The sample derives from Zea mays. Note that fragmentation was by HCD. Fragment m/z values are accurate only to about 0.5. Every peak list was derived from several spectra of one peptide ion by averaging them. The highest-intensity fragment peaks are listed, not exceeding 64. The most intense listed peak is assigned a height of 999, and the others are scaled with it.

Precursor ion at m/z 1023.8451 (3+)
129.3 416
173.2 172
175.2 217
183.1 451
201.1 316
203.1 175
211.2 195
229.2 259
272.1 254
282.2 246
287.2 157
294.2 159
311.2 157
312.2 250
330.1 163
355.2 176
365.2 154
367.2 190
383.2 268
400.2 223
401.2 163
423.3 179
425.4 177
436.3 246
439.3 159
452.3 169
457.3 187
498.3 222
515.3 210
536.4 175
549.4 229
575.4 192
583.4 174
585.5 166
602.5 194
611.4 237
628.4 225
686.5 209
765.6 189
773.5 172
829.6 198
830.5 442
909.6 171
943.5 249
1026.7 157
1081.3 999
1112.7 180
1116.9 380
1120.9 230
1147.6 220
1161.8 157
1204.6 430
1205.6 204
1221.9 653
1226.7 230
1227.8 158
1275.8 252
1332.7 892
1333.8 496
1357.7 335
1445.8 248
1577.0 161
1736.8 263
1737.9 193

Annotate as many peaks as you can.
436.3 -> y(3) | 549.4 -> y(4) | 686.5 -> y(5) | 773.5 -> y(6) | 830.5 -> y(7) | 943.5 -> y(8) | 1147.6 -> y(10) | 1204.6 -> y(11) | 1275.8 -> y(12) | 1332.7 -> y(13) | 1445.8 -> y(14) | 1577.0 -> y(15) | 1736.8 -> y(16) | 1081.3 -> y(20) 2+ | 1116.9 -> y(21) 2+ | 1221.9 -> y(23) 2+ | 229.2 -> b(2) | 457.3 -> b(4) | 628.4 -> b(6) | 909.6 -> b(9) | 1120.9 -> b(22) 2+ | 211.2 -> b(2)-H2O | 439.3 -> b(4)-H2O | 201.1 -> a(2) | 1205.6 -> y(11) M+1

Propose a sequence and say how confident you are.
- LDLDGNPIAPLTIC(cam)MIGAGGFIGSHLC(cam)EK | 0.99

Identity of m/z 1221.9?
For m/z 1221.9, the assignment is y(23) 2+: the last 23 residues (PIAPLTICMIGAGGFIGSHLCEK), charge 2+.

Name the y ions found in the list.
y3, y4, y5, y6, y7, y8, y10, y11, y12, y13, y14, y15, y16, y20, y21 and y23.

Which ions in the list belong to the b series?
b2, b4, b6, b9 and b22.